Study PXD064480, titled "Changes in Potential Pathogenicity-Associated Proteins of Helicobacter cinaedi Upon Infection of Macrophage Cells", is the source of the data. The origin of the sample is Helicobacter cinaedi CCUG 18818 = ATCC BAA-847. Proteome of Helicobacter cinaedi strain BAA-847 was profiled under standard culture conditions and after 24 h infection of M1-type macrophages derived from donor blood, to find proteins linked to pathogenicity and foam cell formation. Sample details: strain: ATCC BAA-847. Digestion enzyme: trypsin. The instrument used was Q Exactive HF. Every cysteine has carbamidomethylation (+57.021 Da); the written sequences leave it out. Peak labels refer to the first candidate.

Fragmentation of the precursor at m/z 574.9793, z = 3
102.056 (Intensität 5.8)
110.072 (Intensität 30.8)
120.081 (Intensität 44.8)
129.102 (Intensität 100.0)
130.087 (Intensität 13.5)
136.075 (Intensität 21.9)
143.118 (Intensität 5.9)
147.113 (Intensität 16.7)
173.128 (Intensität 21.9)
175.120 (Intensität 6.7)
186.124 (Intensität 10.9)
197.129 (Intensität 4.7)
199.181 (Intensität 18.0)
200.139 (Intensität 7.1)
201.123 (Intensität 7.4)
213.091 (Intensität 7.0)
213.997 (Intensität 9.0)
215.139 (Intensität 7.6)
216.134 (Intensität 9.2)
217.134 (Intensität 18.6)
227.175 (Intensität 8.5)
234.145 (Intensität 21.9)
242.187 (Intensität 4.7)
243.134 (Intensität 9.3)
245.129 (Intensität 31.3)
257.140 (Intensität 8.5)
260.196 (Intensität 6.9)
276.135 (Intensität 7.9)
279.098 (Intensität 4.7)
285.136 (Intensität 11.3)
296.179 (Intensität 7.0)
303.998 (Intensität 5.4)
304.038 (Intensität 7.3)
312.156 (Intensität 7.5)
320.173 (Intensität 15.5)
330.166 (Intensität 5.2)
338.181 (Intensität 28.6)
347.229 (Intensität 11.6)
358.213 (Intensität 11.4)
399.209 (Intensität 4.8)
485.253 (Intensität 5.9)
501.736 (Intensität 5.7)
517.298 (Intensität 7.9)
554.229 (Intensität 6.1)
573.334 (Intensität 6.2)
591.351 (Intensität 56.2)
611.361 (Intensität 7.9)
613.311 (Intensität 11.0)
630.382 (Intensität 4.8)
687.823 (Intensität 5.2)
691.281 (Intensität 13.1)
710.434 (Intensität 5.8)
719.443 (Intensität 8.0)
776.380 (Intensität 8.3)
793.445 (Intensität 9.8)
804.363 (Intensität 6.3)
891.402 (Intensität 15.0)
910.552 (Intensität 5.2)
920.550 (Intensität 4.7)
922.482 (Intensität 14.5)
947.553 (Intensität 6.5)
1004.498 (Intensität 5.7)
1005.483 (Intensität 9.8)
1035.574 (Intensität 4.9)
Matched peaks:
* 147.11 = y1
* 234.15 = y2
* 347.23 = y3
* 591.35 = y5
* 296.18 = y5^2
* 719.44 = y6
* 947.55 = y8
* 201.12 = b2
* 338.18 = b3
* 485.25 = b4
* 243.13 = b4^2
* 613.31 = b6
* 776.38 = b7
* 891.40 = b8
* 1004.50 = b9
* 129.10 = y1-18
* 130.09 = y1-17
* 216.13 = y2-18
* 573.33 = y5-18
* 320.17 = b3-18
* 173.13 = a2
* 217.13 = int. PF-28
* 242.19 = int. LK
* 245.13 = int. PF
* 257.14 = int. HF-28
* 276.14 = int. FGA
* 279.10 = int. YD
* 285.14 = int. HF
* 358.21 = int. PFI
* 110.07 = immonium H
* 120.08 = immonium F
* 136.08 = immonium Y
Peptide: SLHFGAYDLKPFISK - 0.99
Mods: none
Chemical formula: C83H123N19O21
Precursor mass error: +1.1 ppm
Matched intensity: 71%
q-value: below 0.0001
Species: Helicobacter cinaedi
Observed mass: 1721.916 Da
Order not shown by the fragments: S1-L2, G5-A6, P11-F12